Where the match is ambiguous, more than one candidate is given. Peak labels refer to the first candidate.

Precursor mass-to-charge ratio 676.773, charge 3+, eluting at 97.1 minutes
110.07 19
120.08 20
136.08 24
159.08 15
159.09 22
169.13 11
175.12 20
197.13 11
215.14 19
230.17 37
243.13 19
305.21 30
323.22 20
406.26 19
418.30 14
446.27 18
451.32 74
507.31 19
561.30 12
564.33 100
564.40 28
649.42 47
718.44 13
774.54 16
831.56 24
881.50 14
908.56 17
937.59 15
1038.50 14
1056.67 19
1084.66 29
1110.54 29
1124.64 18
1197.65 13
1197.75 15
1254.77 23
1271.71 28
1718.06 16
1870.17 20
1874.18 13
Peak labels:
451.32: y1+
305.21: whole tag
1084.66: b4+
564.40: y2+
831.56: y5+
1254.77: b6+
120.08: immonium F
1056.67: a4+
774.54: y4+
937.59: b3+
1197.75: b5+
Likeliest peptide: (+304.21)-K(+304.21)EAFLGPILK(+304.21)
Reliability: near certain, 99%
Could also be: none close
Modified residues: a TMTpro tag on the N-terminus, a TMTpro tag on K1 and a TMTpro tag on K10; Chemical formula: C78[13C]21H165N15[15N]6O22; Theoretical neutral mass: 2027.2965 Da; Share of listed intensity explained: 31%; Cleavages seen: 6 of 9; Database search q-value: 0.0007; Organism: Mus musculus; Precursor neutral mass: 2027.297 Da; Order taken from the database: K1-A3, P7-I8

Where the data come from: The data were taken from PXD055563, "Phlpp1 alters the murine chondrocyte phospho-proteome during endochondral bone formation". Species sampled: Mus musculus. Conditions of this sample: material: chondrocytes; extract: total protein (unenriched); fraction: 11. For digestion, trypsin was used. For these measurements the instrument was Orbitrap Fusion Lumos.